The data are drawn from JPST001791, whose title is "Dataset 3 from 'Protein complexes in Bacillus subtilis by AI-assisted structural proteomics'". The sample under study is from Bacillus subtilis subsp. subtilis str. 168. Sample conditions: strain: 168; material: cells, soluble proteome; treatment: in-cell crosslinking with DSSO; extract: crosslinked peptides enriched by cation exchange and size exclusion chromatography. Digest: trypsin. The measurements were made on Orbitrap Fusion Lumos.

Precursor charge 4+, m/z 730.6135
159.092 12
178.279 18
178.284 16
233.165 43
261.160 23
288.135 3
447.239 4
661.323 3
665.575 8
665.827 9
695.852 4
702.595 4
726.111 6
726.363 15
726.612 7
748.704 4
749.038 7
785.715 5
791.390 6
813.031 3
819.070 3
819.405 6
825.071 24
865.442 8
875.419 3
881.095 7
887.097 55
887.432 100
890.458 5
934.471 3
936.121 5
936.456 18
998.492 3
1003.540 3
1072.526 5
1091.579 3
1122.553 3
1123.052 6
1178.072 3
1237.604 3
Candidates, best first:
1. LFWTQTFEHPLEYHSLADQTSLQK	good
Modified residues: none | Elemental formula: C135H195N33O40 | Calculated monoisotopic mass: 2918.4239 Da | Mass error: +0.3 ppm | Explained intensity: 79% | Cleavages seen: 10 of 23 | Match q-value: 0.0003 | Protein: Plipastatin synthase subunit A (ppsA, P39845) | Position in protein: 193-216 | Organism: Bacillus subtilis | Neutral mass: 2918.425 Da | Order not shown by the fragments: T6-F7, E8-H9, P10-E12, Y13-S15, A17-K24
Marked peaks:
mz,ion
890.458,y8
1003.540,y9
695.852,y12++
865.442,y15++
998.492,y17++
1122.553,y19++
748.704,y19+++
791.390,y20+++
825.071,y21+++
887.097,y22+++
665.575,y22++++
936.121,y23+++
261.160,b2
447.239,b3
1178.072,y20-NH3++
233.165,a2
726.111,precursor-H2O++++
726.363,precursor-NH3++++
288.135,int. WT
159.092,immonium W
665.827,y22++++ M+1
726.612,precursor-NH3++++ M+1
749.038,y19+++ M+1
887.432,y22+++ M+1
1123.052,y19++ M+1